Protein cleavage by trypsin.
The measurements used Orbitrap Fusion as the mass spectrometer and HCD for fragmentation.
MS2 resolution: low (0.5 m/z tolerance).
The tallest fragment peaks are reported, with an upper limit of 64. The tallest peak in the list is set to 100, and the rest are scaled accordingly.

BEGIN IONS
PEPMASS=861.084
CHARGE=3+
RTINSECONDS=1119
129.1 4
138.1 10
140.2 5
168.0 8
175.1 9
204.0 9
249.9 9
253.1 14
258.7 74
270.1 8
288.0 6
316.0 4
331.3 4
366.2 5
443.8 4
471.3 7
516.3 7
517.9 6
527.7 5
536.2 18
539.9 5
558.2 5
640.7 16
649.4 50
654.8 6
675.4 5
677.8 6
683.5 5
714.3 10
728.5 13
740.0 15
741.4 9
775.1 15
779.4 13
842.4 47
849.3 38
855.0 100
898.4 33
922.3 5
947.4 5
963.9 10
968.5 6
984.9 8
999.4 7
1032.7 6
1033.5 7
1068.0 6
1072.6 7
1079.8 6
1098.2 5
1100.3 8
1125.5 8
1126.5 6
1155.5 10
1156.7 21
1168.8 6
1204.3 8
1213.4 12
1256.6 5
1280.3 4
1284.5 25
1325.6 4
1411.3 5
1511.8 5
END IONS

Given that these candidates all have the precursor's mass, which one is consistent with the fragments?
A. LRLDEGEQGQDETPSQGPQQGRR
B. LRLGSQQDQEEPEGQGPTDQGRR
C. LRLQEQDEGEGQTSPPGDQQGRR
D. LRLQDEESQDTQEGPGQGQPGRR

LRLGSQQDQEEPEGQGPTDQGRR, choice B. b and y ions that find a matching peak: 14 for A, 21 for B, 10 for C and 10 for D.

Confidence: 0.99
Peak annotations: y1 175.1; b2-NH3 253.1; y4(2+) 258.7; b2 270.1; y2 331.3; b3-NH3 366.2; y8(2+) 443.8; y4 516.3; y10(2+) 536.2; y12-NH3(2+) or y12-H2O(2+) 640.7; y12(2+) 649.4; y6-H2O or y13(2+) 714.3; y15(2+) 842.4; parent-H2O(3+) 855.0; b8 898.4; y17(2+) 963.9; b19(2+) 1033.5; y20(2+) 1100.3; b10 1155.5; y21(2+) 1156.7; b22(2+) 1204.3; b11 1284.5